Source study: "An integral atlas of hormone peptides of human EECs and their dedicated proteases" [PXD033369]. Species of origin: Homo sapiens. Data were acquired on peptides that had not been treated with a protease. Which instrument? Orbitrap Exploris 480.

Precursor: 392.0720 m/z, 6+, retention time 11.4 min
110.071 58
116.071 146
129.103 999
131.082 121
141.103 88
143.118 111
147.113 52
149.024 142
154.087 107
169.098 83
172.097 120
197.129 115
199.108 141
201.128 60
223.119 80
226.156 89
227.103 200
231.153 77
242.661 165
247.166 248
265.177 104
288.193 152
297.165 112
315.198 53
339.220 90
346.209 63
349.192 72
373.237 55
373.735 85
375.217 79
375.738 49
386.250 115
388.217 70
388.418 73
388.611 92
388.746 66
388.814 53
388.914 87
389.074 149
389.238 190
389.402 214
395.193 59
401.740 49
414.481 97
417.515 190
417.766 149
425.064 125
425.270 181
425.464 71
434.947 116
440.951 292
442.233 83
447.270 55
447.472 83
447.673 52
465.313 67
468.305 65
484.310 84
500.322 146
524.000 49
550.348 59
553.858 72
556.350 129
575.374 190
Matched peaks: 147.113 is y1; 346.209 is y3; 373.237 is y7^2; 425.270 is y12^3; 500.322 is y14^3; 524.000 is y15^3; 556.350 is y16^3; 227.103 is b2; 395.193 is b4; 129.103 is y1-H2O; 199.108 is a2
Sequence: PEPAKSAPAPKKGSKKAVTKAQK (prob. 0.90)
Mods: none; Theoretical neutral mass: 2346.3747 Da; Precursor error: +5.8 ppm; Bond coverage: 9 of 22; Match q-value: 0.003; Residues the ladder does not order: P1-E2, P3-A4, K5-A7, P10-K11, K12-K16, A17-K20, A21-Q22